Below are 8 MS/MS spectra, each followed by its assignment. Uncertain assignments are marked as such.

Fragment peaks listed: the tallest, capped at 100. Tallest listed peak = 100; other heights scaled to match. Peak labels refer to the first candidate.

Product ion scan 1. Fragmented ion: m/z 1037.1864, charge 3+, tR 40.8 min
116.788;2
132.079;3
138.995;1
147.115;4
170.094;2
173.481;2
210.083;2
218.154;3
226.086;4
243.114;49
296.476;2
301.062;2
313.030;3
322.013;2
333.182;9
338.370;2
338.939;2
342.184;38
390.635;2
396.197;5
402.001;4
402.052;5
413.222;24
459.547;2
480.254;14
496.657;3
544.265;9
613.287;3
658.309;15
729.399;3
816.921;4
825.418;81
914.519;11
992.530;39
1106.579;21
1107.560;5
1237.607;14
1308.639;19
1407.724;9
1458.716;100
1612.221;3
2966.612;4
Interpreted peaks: 147.115 = y1 +K, 218.154 = y2 +A, 333.182 = y3 +D, 480.254 = y4 +F, 1237.607 = y11, 1308.639 = y12 +A, 1407.724 = y13 +V, 825.418 = y15 2+ +NQ
What it could be:
  (ac)-FTDTERLIGDAAKNQVAMNPTNTVFDAK (0.60)
Precursor neutral mass: 3108.537 Da

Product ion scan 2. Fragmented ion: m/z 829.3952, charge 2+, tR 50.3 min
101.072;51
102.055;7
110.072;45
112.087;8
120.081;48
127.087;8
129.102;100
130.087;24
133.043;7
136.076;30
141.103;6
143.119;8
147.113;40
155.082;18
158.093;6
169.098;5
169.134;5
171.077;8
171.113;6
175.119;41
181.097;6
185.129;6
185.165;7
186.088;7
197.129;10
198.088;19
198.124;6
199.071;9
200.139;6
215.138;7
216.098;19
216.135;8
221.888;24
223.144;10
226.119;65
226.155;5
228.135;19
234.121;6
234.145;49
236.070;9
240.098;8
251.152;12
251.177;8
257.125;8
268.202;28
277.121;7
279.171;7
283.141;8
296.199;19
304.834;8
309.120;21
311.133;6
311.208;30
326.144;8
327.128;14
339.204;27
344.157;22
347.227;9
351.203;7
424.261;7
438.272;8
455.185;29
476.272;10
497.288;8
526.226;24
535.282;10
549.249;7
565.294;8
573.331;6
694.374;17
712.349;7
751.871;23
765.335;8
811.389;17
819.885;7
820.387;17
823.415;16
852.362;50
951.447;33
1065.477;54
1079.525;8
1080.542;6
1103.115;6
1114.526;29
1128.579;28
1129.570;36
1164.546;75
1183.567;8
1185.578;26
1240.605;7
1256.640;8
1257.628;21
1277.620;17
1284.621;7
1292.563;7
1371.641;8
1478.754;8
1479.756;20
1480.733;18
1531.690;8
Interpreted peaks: 147.113 = y1 +K, 234.145 = y2 +S, 347.227 = y3 +I, 476.272 = y4 +E, 694.374 = y6 +AF, 823.415 = y7 +E, 1114.526 = y9 +YQ, 1185.578 = y10 +A, 216.098 = b2 +QS, 344.157 = b3 +Q, 129.102 = y1-H2O, 130.087 = y1-NH3, 216.135 = y2-H2O, 712.349 = y12-H2O 2+, 198.088 = b2-H2O, 199.071 = b2-NH3, 326.144 = b3-H2O, 327.128 = b3-NH3, 455.185 = b4-NH3, 526.226 = b5-NH3, 1292.563 = b11-H2O, 101.072 = a1, 819.885 = parent-H2O 2+, 820.387 = parent-NH3 2+, 102.055 = imm(E), 120.081 = imm(F), 136.076 = imm(Y)
What it could be:
  QSQQAYQEAFEISK picked at isotope +1 (0.90)
Precursor neutral mass: 1656.776 Da (M+1 peak)

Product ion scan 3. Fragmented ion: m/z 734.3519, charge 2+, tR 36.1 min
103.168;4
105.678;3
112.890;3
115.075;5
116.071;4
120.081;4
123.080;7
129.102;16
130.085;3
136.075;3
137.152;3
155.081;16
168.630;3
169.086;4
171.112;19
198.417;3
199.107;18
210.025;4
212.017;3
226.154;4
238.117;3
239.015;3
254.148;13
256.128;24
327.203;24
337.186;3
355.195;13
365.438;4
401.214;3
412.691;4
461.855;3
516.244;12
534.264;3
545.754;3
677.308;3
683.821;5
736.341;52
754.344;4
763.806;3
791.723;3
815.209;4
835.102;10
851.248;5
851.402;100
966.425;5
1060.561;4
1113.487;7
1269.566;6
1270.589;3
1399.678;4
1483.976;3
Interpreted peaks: 116.071 = y1 +P, 534.264 = y4 +RFD, 754.344 = y6 +GY, 851.402 = y7 +P, 966.425 = y8 +D, 1113.487 = y9 +F, 1269.566 = y11 +GV, 683.821 = y12 2+ +P, 199.107 = b2 +TP, 256.128 = b3 +G, 355.195 = b4 +V, 516.244 = y4-H2O, 736.341 = y6-H2O, 238.117 = b3-H2O, 337.186 = b4-H2O, 171.112 = a2, 327.203 = a4, 155.081 = internal PG, 254.148 = internal PGV, 401.214 = internal PGVF, 120.081 = imm(F), 136.075 = imm(Y)
What it could be:
  TPGVFDPGYRFDP (0.99)
Precursor neutral mass: 1466.689 Da

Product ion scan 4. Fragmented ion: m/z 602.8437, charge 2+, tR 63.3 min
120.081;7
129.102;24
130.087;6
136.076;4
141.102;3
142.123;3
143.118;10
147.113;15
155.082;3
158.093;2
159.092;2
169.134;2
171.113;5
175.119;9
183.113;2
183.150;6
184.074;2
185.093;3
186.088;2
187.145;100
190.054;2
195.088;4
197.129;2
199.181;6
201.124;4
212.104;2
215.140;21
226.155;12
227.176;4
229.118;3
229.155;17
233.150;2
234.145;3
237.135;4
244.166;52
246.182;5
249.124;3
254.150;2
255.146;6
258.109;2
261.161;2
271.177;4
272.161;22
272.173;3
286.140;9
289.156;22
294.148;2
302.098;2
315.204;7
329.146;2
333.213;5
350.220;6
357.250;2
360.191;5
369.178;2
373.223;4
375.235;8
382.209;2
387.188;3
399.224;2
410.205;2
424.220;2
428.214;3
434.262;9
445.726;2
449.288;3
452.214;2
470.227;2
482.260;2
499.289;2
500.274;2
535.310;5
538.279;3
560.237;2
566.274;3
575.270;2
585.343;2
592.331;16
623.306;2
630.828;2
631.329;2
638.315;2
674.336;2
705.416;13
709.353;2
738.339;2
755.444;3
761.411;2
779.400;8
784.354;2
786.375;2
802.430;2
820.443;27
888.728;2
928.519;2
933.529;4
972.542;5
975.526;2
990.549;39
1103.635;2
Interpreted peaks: 147.113 = y1 +K, 246.182 = y2 +V, 333.213 = y3 +S, 434.262 = y4 +T, 535.310 = y5 +T, 592.331 = y6 +G, 705.416 = y7 +L, 820.443 = y8 +D, 933.529 = y9 +I, 990.549 = y10 +G, 1103.635 = y11 +L, 215.140 = b2 +TL, 272.161 = b3 +G, 500.274 = b5 +ID, 129.102 = y1-H2O, 130.087 = y1-NH3, 229.155 = y2-NH3, 315.204 = y3-H2O, 802.430 = y8-H2O, 972.542 = y10-H2O, 197.129 = b2-H2O, 254.150 = b3-H2O, 482.260 = b5-H2O, 187.145 = a2, 244.166 = a3, 143.118 = internal LG-CO, 171.113 = internal LG, 201.124 = internal ID-CO, 229.118 = internal ID, 286.140 = internal GID, 387.188 = internal DLGT, 399.224 = internal LGID
What it could be:
  TLGIDLGTTSVK (0.99)
Precursor neutral mass: 1203.673 Da

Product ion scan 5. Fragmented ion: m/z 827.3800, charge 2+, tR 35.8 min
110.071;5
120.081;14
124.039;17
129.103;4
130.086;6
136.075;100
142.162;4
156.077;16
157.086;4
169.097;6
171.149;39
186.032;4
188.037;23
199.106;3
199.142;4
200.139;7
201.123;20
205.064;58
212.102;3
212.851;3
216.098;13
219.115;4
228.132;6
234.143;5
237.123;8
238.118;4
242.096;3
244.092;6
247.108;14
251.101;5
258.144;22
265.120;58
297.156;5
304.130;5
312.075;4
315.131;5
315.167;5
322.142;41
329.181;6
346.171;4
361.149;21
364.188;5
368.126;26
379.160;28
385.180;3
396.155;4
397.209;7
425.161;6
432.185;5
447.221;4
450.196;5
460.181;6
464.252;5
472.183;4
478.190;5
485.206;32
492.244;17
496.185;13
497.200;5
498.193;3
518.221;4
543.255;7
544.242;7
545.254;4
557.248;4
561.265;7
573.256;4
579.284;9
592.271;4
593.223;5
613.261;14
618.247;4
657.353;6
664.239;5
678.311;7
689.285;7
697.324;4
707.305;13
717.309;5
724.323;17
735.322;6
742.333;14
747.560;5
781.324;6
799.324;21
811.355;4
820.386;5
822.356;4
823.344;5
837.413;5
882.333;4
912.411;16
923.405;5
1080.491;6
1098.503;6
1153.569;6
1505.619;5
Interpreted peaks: 322.142 = y3 +GM(ox)V, 485.206 = y4 +Y, 613.261 = y6 +GA, 799.324 = y8 +GE, 912.411 = y9 +I, 265.120 = b2 +YT, 379.160 = b3 +N, 492.244 = b4 +L, 579.284 = b5 +S, 742.333 = b6 +Y, 1098.503 = b10, 201.123 = y2-CH4SO, 258.144 = y3-CH4SO, 304.130 = y3-H2O, 678.311 = y7-CH4SO, 781.324 = y8-H2O, 247.108 = b2-H2O, 361.149 = b3-H2O, 561.265 = b5-H2O, 724.323 = b6-H2O, 837.413 = b7-H2O, 1080.491 = b10-H2O, 237.123 = a2, 464.252 = a4, 200.139 = internal NL-CO, 205.064 = internal GM(ox), 216.098 = internal TN, 228.132 = internal NL, 244.092 = internal GEG, 251.101 = internal SY, 297.156 = internal NLS-H2O, 315.131 = internal GEGA, 315.167 = internal NLS, 329.181 = internal TNL, 364.188 = internal LSY, 368.126 = internal YGM(ox), 136.075 = imm(Y)
What it could be:
  YTNLSYIGEGAYGM(ox)V (0.99)
Precursor neutral mass: 1652.745 Da

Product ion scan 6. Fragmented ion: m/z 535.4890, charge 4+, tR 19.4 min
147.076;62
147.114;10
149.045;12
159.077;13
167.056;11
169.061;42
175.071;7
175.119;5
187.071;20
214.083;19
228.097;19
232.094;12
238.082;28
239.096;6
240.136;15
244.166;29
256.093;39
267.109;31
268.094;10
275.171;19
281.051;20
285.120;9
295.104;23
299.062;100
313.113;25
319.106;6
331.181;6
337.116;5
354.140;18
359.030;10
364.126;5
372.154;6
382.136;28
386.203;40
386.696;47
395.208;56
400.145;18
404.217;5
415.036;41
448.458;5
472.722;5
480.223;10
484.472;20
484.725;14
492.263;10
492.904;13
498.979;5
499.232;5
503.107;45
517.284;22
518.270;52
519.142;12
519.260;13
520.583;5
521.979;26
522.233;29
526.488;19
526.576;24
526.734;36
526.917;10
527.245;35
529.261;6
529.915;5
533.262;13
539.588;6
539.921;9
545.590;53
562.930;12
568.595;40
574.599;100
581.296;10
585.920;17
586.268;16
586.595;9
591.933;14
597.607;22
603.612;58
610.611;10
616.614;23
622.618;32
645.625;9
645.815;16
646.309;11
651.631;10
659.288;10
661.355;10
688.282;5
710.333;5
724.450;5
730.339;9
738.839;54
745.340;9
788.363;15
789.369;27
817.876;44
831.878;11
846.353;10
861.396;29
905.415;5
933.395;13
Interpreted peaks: 147.076 = y1 +Q, 275.171 = y2 +K, 404.217 = y3 +E, 533.262 = y4 +E, 661.355 = y5 +K, 331.181 = y5 2+, 395.208 = y6 2+ +Q, 581.296 = y9 2+ +KED, 645.815 = y10 2+ +Q(deam), 710.333 = y11 2+ +E, 738.839 = y12 2+ +G, 492.904 = y12 3+, 789.369 = y13 2+ +T, 526.576 = y13 3+, 817.876 = y14 2+ +G, 545.590 = y14 3+, 861.396 = y15 2+ +S, 574.599 = y15 3+, 603.612 = y16 3+ +S, 622.618 = y17 3+ +G, 651.631 = y18 3+ +S, 187.071 = b2 +EG, 386.203 = y3-H2O, 386.696 = y6-NH3 2+, 730.339 = y12-NH3 2+, 169.061 = b2-H2O, 256.093 = b3-H2O, 313.113 = b4-H2O, 400.145 = b5-H2O, 159.077 = a2, 175.071 = internal SS, 214.083 = internal SGS-H2O, 232.094 = internal SGS
What it could be:
  EGSGSSGTGEQ(deam)KEDQKEEKQ (0.80)
  EGSGSSGTGEQKEDQ(deam)KEEKQ (0.15)
Precursor neutral mass: 2137.927 Da

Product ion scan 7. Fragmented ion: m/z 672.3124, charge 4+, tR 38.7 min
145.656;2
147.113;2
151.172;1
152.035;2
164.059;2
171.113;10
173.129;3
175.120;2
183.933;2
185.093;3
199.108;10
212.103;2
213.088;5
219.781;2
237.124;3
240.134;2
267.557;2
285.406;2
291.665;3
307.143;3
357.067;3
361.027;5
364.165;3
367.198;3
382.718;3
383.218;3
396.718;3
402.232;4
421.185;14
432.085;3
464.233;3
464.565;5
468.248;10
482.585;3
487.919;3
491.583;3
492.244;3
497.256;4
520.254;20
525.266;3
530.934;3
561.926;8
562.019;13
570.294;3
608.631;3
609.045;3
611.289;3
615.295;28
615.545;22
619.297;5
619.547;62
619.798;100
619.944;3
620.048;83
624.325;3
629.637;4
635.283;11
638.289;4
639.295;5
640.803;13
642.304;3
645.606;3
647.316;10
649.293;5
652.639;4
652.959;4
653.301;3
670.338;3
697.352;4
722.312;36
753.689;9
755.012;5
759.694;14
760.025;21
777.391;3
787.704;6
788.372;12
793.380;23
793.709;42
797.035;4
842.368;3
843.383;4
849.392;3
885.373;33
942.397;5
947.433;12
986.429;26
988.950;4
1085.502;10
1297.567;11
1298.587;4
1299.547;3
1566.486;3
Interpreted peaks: 147.113 = y1 +K, 307.143 = y2 +C(cam), 364.165 = y3 +G, 421.185 = y4 +G, 520.254 = y5 +V, 635.283 = y6 +D, 722.312 = y7 +S, 885.373 = y8 +Y, 986.429 = y9 +T, 1085.502 = y10 +V, 1297.567 = y12 +PD, 649.293 = y12 2+, 842.368 = y15 2+ +EEK, 561.926 = y15 3+, 213.088 = b2 +DP, 947.433 = y17-NH3 2+, 185.093 = a2
What it could be:
  DPTVTMMQVEEKPDVTYSDVGGC(cam)K (0.90)
Precursor neutral mass: 2685.220 Da

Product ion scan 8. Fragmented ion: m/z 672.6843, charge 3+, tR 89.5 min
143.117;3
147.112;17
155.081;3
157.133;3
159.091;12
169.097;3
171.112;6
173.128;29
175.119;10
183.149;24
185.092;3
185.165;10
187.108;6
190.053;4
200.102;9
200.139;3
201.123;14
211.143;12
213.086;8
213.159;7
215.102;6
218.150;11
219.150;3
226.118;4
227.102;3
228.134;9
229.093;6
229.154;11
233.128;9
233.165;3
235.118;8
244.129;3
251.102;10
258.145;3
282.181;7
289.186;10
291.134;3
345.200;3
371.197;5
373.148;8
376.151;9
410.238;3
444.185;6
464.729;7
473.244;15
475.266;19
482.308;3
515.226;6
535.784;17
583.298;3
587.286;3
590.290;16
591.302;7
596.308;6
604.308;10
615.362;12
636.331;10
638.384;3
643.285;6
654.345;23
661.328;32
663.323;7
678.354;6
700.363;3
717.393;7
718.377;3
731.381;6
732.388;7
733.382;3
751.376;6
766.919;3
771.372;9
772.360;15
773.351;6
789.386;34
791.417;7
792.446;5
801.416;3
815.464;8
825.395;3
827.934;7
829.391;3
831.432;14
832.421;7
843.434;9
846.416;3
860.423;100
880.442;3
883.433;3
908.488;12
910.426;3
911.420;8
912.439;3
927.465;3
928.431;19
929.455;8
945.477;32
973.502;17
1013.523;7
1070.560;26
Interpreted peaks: 147.112 = y1 +K, 218.150 = y2 +A, 289.186 = y3 +A, 475.266 = y4 +W, 590.290 = y5 +D, 661.328 = y6 +A, 789.386 = y7 +Q, 860.423 = y8 +A, 973.502 = y9 +L, 1070.560 = y10 +P, 535.784 = y10 2+, 215.102 = b2 +VD, 604.308 = b5 +KNF, 717.393 = b6 +I, 831.432 = b7 +N, 945.477 = b8 +N, 473.244 = b8 2+, 200.139 = y2-H2O, 201.123 = y2-NH3, 771.372 = y7-H2O, 772.360 = y7-NH3, 587.286 = b5-NH3, 700.363 = b6-NH3, 927.465 = b8-H2O, 464.729 = b8-NH3 2+, 187.108 = a2, 183.149 = internal PL-CO, 200.102 = internal AQ, 211.143 = internal PL, 228.134 = internal IN, 229.093 = internal NN, 244.129 = internal DK, 282.181 = internal PLA, 373.148 = internal ADW, 410.238 = internal PLAQ, 444.185 = internal ADWA, 159.091 = imm(W)
What it could be:
  VDKNFINNPLAQADWAAK picked at isotope +1 (0.90)
Precursor neutral mass: 2015.031 Da (M+1 peak)

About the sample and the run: The sample under study is from Homo sapiens. The fragmentation method was HCD.